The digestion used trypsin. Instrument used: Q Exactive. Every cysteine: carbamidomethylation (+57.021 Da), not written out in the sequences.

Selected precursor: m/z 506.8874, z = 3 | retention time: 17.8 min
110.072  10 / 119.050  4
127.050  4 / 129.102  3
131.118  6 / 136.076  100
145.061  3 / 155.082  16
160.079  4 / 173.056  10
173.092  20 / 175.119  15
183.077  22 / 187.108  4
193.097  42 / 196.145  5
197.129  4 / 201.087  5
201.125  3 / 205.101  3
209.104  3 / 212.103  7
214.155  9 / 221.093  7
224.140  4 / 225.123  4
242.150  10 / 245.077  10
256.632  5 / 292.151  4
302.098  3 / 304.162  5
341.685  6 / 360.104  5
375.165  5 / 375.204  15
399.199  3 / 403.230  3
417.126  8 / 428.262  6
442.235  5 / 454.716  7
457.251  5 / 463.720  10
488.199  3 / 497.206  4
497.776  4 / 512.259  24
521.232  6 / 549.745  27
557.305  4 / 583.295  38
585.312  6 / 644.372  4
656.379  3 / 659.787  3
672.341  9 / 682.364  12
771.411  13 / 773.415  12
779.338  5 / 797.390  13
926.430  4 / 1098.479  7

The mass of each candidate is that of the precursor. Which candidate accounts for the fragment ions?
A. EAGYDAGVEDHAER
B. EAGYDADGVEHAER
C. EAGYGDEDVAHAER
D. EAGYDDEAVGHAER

C - EAGYGDEDVAHAER.

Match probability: 0.99
Peak identities: Imm-H = 110.07; Imm-Y = 136.08; int. GD-CO = 145.06; int. GD = 173.06; a2+ = 173.09; y1+ = 175.12; b2-H2O+ = 183.08; int. GY-CO = 193.10; b2+ = 201.09; int. AH = 209.10; int. GY = 221.09; int. DE = 245.08; y4++ = 256.63; y5++ = 292.15; int. GDE = 302.10; y2+ = 304.16; y6++ = 341.69; int. DED = 360.10; y7++ = 399.20; int. GDED = 417.13; y8-H2O++ = 454.72; y8++ = 463.72; y4+ = 512.26; y9++ = 521.23; y10++ = 549.75; y5+ = 583.30; y12++ = 659.79; y6+ = 682.36; y7+ = 797.39; y8+ = 926.43; y10+ = 1098.48